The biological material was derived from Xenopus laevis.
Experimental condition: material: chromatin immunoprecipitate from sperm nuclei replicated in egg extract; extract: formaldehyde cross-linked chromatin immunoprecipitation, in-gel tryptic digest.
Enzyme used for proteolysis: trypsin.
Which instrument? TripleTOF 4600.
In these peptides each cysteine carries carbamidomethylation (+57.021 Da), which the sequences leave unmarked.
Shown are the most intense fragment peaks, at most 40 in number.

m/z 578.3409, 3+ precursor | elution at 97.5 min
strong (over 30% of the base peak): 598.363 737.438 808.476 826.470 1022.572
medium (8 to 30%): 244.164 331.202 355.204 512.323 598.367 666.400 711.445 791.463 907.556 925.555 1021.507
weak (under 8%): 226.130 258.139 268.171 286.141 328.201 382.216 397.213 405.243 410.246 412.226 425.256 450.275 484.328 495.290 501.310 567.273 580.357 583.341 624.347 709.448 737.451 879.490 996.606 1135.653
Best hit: KGVNLPGAAVDLPAVSPK, 0.99
Modified residues: none | Chemical formula: C78H133N21O23 | Precursor mass error: +7.2 ppm | Cleavages seen: 10 of 17 | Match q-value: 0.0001
What each peak is: y2 (244.164), b3-NH3 (268.171), int. AVD (286.141), y3 (331.202), b4-NH3 (382.216), int. DLPA (397.213), a5 (484.328), b5-NH3 (495.290), y5 (501.310), b5 (512.323), y6-H2O (580.357), y6 (598.363), b7 (666.400), y7 (711.445), b8 (737.438), b9 (808.476), y8 (826.470), b10 (907.556), y9 (925.555), b11 (1022.572), b12 (1135.653)